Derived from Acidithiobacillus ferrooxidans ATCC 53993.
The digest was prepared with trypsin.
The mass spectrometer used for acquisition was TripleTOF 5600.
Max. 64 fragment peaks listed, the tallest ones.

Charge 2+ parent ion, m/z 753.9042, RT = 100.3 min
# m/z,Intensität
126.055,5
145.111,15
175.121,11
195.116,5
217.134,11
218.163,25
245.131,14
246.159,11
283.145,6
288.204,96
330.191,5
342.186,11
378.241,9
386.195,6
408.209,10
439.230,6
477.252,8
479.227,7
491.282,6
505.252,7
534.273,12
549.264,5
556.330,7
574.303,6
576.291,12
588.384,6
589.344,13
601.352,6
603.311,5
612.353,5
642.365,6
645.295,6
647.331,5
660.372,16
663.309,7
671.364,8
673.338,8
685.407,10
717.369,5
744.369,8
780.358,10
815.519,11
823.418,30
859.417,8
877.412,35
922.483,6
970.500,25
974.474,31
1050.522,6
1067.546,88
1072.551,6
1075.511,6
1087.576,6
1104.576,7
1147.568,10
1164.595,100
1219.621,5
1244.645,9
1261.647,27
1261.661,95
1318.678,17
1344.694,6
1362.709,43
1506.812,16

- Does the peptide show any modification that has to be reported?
  Yes, list an iTRAQ 4-plex tag on the N-terminus.

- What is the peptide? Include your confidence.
  (+144.10)-TPPPFYASVDLR
Posterior probability: 0.99

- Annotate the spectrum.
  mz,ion
1164.595,y10
288.204,y2
1261.661,y11
1067.546,y9
823.418,y7
218.163,a1
970.500,y8
1506.812,precursor
660.372,y6
145.111,intact tag
245.131,int. PF
534.273,y9++
217.134,int. PF-CO
175.121,y1
246.159,b1
1147.568,y10-NH3
1244.645,y11-NH3
673.338,int. PPPFYA
479.227,int. PFYA
1104.576,b9
574.303,y10-NH3++
642.365,y6-H2O
1050.522,y9-NH3
1219.621,b10

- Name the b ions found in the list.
  b1, b9 and b10.